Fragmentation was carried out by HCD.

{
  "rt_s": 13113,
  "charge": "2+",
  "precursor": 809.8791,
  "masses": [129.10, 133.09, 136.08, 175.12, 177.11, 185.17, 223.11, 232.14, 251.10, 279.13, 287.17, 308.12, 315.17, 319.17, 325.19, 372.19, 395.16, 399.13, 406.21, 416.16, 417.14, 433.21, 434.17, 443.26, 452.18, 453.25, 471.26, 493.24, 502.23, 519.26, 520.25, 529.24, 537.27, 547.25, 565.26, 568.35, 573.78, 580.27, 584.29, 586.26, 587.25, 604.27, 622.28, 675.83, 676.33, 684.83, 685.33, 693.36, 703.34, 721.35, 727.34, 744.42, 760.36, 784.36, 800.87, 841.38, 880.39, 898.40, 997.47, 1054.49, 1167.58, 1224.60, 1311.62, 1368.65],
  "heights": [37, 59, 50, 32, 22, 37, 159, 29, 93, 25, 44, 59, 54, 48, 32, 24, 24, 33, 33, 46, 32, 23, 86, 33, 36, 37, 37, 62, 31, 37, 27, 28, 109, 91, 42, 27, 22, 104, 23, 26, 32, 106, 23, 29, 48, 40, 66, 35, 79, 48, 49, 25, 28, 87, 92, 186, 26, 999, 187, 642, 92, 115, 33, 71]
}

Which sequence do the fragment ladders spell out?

The precursor, m/z 809.8791 with charge state 2+, has neutral mass 1617.744 Da.

y series, C-terminal end first, starting from the mass of water plus a proton (19.018):
y1 175.12: +156.10 = R
y2 232.14: +57.02 = G
y3 319.17: +87.03 = S
y5 493.24: +174.07 = perhaps S + S
y6 580.27: +87.03 = S
y7 727.34: +147.07 = F
y8 784.36: +57.02 = G
y9 841.38: +57.02 = G
y10 898.40: +57.02 = G
y11 997.47: +99.07 = V
y12 1054.49: +57.02 = G
y13 1167.58: +113.09 = L/I
y14 1224.60: +57.02 = G
y15 1311.62: +87.02 = S
y16 1368.65: +57.03 = G
Spacing between the final y ion and MH+: 250.10 = possibly S + Y (order not shown)

The b ladder begins at 1.007 (a proton) and is read from the N-terminus:
b2 251.10: +250.09 = possibly S + Y (order not shown)
b3 308.12: +57.02 = G
b4 395.16: +87.04 = S
b5 452.18: +57.02 = G
b6 565.26: +113.08 = L/I
b7 622.28: +57.02 = G
b8 721.35: +99.07 = V

The steps fix [gap 250.09]GSGLGVGGGFS[gap 174.07]SGR, where a mass stands for residues that they leave open. Mass does not tell L from I, so L stands for either.

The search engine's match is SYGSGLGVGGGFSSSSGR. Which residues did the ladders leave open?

The gap of 250.09 is SY, calculated 250.095.
The gap of 174.07 is SS, calculated 174.064.
Whole peptide: calculated 1617.738 Da, measured 1617.744.

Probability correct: 0.99
Peak identities:
m/z 136.08: imm Y
m/z 175.12: y1
m/z 223.11: a2
m/z 232.14: y2
m/z 251.10: b2
m/z 308.12: b3
m/z 315.17: internal GSGL
m/z 319.17: y3
m/z 395.16: b4
m/z 434.17: b5-H2O
m/z 452.18: b5
m/z 493.24: y5
m/z 537.27: a6
m/z 547.25: b6-H2O
m/z 565.26: b6
m/z 580.27: y6
m/z 584.29: y13^2
m/z 604.27: b7-H2O
m/z 622.28: b7
m/z 675.83: y16-H2O^2
m/z 684.83: y16^2
m/z 685.33: y16^2 M+1
m/z 693.36: a8
m/z 703.34: b8-H2O
m/z 721.35: b8
m/z 727.34: y7
m/z 760.36: b9-H2O
m/z 784.36: y8
m/z 800.87: precursor-H2O^2
m/z 841.38: y9
m/z 880.39: y10-H2O
m/z 898.40: y10
m/z 997.47: y11
m/z 1054.49: y12
m/z 1167.58: y13
m/z 1224.60: y14
m/z 1311.62: y15
m/z 1368.65: y16